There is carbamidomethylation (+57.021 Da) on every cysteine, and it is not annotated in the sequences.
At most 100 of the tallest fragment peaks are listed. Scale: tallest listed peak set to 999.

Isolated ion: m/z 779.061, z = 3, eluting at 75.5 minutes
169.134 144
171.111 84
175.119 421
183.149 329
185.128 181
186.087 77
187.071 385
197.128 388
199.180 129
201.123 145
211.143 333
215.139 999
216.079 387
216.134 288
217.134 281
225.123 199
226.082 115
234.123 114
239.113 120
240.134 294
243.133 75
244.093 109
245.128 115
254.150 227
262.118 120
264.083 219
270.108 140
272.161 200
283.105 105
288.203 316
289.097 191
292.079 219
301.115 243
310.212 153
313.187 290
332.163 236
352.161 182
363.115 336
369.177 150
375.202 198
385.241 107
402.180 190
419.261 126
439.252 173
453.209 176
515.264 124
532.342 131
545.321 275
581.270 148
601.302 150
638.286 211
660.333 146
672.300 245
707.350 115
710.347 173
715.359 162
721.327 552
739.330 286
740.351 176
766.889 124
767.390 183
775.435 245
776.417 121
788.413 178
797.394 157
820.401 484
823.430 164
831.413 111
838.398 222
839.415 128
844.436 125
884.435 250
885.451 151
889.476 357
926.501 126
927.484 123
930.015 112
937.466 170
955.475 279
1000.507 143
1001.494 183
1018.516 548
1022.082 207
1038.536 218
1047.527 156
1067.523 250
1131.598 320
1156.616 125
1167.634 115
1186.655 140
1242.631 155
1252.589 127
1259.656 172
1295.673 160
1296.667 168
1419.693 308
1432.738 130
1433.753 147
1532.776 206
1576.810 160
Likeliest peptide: EIGENFLLCQIENGGELGSKK
Match probability: 0.99
Alternatives: none
Modified residues: only the fixed ones | Explained intensity: 30% | Protein match: Pyruvate kinase (DPMN_181123, A0A9D4I507) | Location: 239-259 | Taxon: Dreissena polymorpha | Neutral mass: 2334.161 Da
Labelled peaks: [(215.139, "a2"), (225.123, "b2-H2O"), (226.082, "int(GGE-H2O)"), (243.133, "b2"), (244.093, "int(GGE)"), (272.161, "a3"), (283.105, "int(GEN-H2O)"), (301.115, "int(GEN)"), (375.202, "int(NFL)"), (402.180, "int(LCQ)"), (419.261, "y4"), (515.264, "int(LLCQ)"), (532.342, "y5"), (672.300, "b6-H2O"), (710.347, "y13(2+)"), (766.889, "y14(2+)"), (767.390, "y14(2+) 13C"), (775.435, "y8"), (823.430, "y15(2+)"), (889.476, "y9"), (1000.507, "y10-H2O"), (1001.494, "y10-NH3"), (1018.516, "y10"), (1131.598, "y11"), (1242.631, "y12-NH3"), (1259.656, "y12"), (1419.693, "y13"), (1532.776, "y14")]

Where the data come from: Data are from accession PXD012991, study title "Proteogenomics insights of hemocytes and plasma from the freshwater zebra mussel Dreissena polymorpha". Organism(s): Dreissena polymorpha. enzyme=trypsin. What were the spectra measured on? Q Exactive.